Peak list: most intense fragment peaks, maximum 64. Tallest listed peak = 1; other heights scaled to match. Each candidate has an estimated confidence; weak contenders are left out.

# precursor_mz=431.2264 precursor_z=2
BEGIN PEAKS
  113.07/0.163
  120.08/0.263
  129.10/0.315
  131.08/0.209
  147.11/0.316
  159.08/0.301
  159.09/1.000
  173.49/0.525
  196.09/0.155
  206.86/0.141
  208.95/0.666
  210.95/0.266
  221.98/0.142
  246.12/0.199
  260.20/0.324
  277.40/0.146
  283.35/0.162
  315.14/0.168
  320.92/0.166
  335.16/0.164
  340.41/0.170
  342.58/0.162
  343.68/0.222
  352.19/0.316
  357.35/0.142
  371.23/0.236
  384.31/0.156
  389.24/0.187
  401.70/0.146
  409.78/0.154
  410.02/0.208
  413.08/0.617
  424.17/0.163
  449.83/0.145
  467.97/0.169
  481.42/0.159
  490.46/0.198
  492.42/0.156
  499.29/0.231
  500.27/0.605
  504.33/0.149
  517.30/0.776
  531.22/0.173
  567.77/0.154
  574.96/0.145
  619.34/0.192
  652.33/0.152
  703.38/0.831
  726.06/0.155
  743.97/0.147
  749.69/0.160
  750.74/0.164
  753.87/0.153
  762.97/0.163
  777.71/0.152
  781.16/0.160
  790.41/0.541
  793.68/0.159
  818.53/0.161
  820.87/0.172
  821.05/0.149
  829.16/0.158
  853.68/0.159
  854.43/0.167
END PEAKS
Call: ASWQEIK (99%)
Elemental formula: C39H60N10O12
Monoisotopic mass: 860.4392 Da
Error: -1.1 ppm
Matched intensity: 42%
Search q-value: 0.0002
Protein's organism: Chlamydomonas reinhardtii
Precursor neutral mass: 860.438 Da
Fragment matches: 147.11 = y1 | 260.20 = y2 | 389.24 = y3 | 517.30 = y4 | 703.38 = y5 | 352.19 = y5^2+ | 790.41 = y6 | 159.08 = b2 | 129.10 = y1-18 | 371.23 = y3-18 | 499.29 = y4-18 | 500.27 = y4-17 | 343.68 = y5-17^2+ | 131.08 = a2 | 531.22 = SWQE internal | 159.09 = imm. W

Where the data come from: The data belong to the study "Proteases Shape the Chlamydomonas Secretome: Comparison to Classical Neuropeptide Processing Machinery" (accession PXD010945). Source organism: Chlamydomonas reinhardtii. Protein digestion was performed with trypsin. The experiment used Orbitrap Fusion as its mass spectrometer.